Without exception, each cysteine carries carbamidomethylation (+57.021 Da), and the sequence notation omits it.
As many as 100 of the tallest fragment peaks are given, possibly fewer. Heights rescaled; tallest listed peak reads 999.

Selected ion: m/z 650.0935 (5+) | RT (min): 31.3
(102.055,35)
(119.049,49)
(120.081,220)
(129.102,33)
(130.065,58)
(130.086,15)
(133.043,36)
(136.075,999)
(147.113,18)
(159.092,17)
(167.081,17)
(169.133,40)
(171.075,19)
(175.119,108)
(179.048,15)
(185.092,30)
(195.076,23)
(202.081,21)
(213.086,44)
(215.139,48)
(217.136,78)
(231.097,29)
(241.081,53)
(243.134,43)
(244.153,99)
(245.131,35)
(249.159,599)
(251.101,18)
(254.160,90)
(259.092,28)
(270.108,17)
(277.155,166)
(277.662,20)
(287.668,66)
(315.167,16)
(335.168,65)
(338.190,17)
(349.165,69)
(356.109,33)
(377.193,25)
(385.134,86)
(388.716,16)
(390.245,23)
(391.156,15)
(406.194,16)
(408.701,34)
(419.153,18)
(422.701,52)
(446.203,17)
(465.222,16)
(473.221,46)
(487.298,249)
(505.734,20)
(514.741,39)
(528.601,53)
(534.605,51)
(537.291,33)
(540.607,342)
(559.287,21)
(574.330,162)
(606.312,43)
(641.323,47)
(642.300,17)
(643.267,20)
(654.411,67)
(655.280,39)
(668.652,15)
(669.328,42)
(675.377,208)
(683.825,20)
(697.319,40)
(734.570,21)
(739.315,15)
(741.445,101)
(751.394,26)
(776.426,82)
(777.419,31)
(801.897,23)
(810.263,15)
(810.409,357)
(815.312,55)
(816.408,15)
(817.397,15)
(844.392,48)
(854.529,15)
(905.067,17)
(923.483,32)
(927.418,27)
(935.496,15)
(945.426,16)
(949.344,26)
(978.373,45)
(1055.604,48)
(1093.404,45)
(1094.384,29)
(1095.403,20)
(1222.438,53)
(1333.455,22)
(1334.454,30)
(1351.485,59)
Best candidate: YLEEDYCRNPDGDPRPWCFTTSPSKR, probability 0.90
Modifications: only the fixed ones | Formula: C140H204N40O46S2 | Monoisotopic mass: 3245.4295 Da | Bonds covered: 11 of 25 | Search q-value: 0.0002 | Protein: Plasminogen (plg, A0A1S3S8H0) | Observed mass: 3245.431 Da
Matched peaks:
mz,ion
175.119,y(1)
390.245,y(3)
487.298,y(4)
244.153,y(4)^2+
574.330,y(5)
287.668,y(5)^2+
675.377,y(6)
338.190,y(6)^2+
776.426,y(7)
388.716,y(7)^2+
683.825,y(11)^2+
810.409,y(13)^2+
540.607,y(13)^3+
668.652,y(17)^3+
277.155,b(2)
406.194,b(3)
801.897,y(13)-NH3^2+
945.426,y(16)-NH3^2+
249.159,a(2)
167.081,int SP-H2O
185.092,int SP
213.086,int PD
215.139,int LE-CO
231.097,int EE-CO
241.081,int EE-H2O
243.134,int LE
254.160,int PR
259.092,int EE
270.108,int PDG
385.134,int PDGD
537.291,int PRPW
697.319,int PRPWC
844.392,int PRPWCF
102.055,immonium E
120.081,immonium F
133.043,immonium C(cam)
136.075,immonium Y
159.092,immonium W
Probable second peptide in the scan: IMSNISPPVITK (2+), giving y(1) 147.113, b(2) 245.131, b(4) 446.203, b(5) 559.287, y(7) 741.445, y(8) 854.529, y(10) 1055.604

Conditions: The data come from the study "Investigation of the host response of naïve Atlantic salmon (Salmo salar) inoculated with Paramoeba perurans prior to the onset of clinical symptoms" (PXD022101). The sample analysed here came from Salmo salar. Naive Atlantic salmon were challenged with the amoeba Paramoeba perurans, the cause of amoebic gill disease, and gill and serum were sampled from unchallenged controls and at 2, 3, 4, 7, 9, 11 and 14 days post-inoculation (four fish per timepoint). Label-free proteomics compared each timepoint with naive controls to characterise the early host immune response. This deposit holds serum runs only. The sample: material: blood serum. For digestion, trypsin was used. Recorded with HCD fragmentation (instrument: Q Exactive).